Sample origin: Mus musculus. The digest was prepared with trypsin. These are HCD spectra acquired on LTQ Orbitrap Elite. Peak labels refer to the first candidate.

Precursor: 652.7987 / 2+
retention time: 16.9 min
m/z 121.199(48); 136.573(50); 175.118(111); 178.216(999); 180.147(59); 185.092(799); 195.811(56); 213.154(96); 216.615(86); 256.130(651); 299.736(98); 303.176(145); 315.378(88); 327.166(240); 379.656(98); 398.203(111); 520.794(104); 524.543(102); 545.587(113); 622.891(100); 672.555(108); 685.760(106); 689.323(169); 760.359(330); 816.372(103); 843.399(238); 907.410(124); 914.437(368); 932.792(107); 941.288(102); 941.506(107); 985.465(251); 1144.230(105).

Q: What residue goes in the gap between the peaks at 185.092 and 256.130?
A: Observed difference: 71.038. Matching residue: alanine (A). Residue mass: 71.037.

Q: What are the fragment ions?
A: y_1 +R at 175.118, y_3 +GA at 303.176, y_6 +EQE at 689.323, y_7 +A at 760.359, b_2 +[+42.0106]-AA at 185.092, b_3 +A at 256.130, b_4 +A at 327.166, b_5 +A at 398.203, y_8-CH4SO at 843.399, y_9-CH4SO at 914.437, y_10-CH4SO at 985.465

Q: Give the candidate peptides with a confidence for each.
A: {"[+42.0106]-AAAAAM[+15.9949]AEQEGAR": "confident, 99%"}